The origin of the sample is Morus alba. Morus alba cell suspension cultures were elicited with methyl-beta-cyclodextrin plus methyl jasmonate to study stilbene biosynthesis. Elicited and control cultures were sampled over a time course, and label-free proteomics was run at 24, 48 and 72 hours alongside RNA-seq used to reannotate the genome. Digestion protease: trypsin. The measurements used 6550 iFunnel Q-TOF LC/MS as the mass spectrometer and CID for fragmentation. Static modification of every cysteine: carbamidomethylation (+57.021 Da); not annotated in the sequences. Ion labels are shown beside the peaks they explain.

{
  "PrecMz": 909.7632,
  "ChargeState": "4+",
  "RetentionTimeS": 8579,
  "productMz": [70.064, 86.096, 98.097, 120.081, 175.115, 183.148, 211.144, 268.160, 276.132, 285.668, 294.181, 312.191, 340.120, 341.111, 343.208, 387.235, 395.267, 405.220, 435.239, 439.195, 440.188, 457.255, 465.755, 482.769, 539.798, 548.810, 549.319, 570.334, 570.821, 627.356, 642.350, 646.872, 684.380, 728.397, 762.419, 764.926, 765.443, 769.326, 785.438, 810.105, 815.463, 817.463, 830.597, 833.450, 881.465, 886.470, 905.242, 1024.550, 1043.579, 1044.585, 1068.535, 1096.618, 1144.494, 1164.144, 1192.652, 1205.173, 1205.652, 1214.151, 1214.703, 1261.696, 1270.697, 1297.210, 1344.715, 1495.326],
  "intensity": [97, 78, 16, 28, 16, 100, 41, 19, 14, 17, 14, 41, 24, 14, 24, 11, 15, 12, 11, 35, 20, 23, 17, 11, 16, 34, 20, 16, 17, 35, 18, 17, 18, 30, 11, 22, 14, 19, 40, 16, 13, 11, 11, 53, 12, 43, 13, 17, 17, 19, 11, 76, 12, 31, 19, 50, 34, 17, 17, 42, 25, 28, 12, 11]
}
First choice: unknown
Observed mass: 3635.024 Da